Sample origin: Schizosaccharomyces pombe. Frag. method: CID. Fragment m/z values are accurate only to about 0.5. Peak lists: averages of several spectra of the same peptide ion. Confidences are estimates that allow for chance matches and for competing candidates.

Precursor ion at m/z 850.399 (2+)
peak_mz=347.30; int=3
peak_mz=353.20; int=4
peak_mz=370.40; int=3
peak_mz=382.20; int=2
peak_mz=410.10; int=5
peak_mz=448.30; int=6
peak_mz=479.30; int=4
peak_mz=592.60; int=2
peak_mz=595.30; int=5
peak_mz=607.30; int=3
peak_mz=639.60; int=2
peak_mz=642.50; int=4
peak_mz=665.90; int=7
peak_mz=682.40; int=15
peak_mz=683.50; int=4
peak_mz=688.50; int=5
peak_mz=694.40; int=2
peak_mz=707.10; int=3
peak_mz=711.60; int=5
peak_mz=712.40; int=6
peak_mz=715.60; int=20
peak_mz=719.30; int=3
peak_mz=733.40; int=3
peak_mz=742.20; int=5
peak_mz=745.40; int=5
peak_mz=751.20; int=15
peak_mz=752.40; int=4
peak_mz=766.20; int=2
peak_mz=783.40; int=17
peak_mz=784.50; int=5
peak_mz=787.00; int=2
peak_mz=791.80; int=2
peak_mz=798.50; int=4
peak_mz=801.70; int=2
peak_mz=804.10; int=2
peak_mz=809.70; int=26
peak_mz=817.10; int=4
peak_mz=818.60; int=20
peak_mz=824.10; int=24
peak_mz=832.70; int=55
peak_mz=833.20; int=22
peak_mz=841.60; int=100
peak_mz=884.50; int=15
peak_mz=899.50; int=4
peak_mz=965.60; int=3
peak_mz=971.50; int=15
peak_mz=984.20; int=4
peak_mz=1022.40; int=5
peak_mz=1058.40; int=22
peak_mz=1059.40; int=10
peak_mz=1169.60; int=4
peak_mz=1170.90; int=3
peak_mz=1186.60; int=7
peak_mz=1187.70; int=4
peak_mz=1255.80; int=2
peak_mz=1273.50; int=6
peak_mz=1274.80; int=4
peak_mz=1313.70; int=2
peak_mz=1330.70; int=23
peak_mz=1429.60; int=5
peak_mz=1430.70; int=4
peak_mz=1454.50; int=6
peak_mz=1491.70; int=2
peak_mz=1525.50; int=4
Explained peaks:
y3	347.30
y4	448.30
y5	595.30
y6	682.40
y7	783.40
y8	884.50
y9	971.50
y10	1058.40
y11	1186.60
y13	1330.70
y13++	665.90
y14++	715.60
y15++	751.20
b4	370.40
b7	642.50
y11-NH3	1169.60
b4-NH3	353.20
b5-NH3	410.10
b8-NH3	712.40
b9-H2O	798.50
b10-H2O	899.50
prec-H2O++	841.60
y6 13C	683.50
y7 13C	784.50
y10 13C	1059.40
y11 13C	1187.70
First choice: QAAVGSQSSTTSM[Oxidation]TTAR
Reliability: near certain, 99%
Elemental formula: C65H114N22O29S
Taxon: Schizosaccharomyces pombe